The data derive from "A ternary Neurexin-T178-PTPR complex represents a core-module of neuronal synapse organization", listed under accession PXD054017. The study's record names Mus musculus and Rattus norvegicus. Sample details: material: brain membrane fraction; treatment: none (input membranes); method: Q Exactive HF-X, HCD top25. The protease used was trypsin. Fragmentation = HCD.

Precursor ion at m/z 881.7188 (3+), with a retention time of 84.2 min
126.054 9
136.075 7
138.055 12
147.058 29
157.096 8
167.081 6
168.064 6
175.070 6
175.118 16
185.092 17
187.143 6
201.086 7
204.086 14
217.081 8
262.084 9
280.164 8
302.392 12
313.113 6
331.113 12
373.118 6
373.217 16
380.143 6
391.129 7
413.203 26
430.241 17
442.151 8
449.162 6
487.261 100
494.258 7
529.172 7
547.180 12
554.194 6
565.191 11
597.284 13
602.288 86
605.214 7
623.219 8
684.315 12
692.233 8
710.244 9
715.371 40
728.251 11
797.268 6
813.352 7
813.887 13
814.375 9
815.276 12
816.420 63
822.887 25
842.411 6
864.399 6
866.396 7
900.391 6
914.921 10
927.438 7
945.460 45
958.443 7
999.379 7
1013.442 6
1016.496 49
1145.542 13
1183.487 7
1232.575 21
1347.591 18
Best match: SSC(pam)SEYSPSPSLDSEAETLDGGPTR (75%)
What each peak is: 175.118 y1, 373.217 y3, 430.241 y4, 487.261 y5, 602.288 y6, 715.371 y7, 816.420 y8, 945.460 y9, 1016.496 y10, 1145.542 y11, 1232.575 y12, 1347.591 y13, 822.887 y16^2+, 866.396 y17^2+, 914.921 y18^2+, 958.443 y19^2+, 175.070 b2, 565.191 b5, 728.251 b6, 815.276 b7, 999.379 b9, 927.438 y9-H2O, 813.887 y16-H2O^2+, 814.375 y16-NH3^2+, 547.180 b5-H2O, 710.244 b6-H2O, 797.268 b7-H2O, 157.096 SP-CO internal, 167.081 SP-H2O internal, 185.092 SP internal, 201.086 EA internal, 217.081 SE internal, 262.084 SC(pam) internal, 373.118 C(pam)SE-H2O internal, 380.143 SEY internal, 391.129 C(pam)SE internal, 413.203 PSLD internal, 554.194 C(pam)SEY internal, 597.284 PSPSLD internal, 136.075 Imm-Y